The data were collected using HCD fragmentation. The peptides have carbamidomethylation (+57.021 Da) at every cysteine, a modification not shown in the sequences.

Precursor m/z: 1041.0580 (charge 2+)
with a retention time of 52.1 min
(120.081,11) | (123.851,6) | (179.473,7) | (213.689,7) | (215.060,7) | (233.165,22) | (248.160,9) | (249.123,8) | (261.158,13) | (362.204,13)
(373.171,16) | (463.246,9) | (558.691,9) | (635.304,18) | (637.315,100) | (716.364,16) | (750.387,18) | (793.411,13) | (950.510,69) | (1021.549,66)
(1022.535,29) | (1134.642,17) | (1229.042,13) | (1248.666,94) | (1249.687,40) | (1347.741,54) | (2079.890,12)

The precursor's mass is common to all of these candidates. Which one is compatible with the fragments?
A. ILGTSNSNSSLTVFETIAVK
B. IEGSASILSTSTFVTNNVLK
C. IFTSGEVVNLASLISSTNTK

Best fit: C

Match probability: 99%
Fragment assignments:
ion	m/z
imm. F	120.081
a(2)	233.165
y(2)	248.160
internal FT	249.123
b(2)	261.158
b(3)	362.204
internal SGEV	373.171
y(4)	463.246
b(6)	635.304
y(6)	637.315
b(7)-H2O	716.364
y(7)	750.387
y(9)	950.510
y(10)	1021.549
y(11)	1134.642
y(12)	1248.666
y(13)	1347.741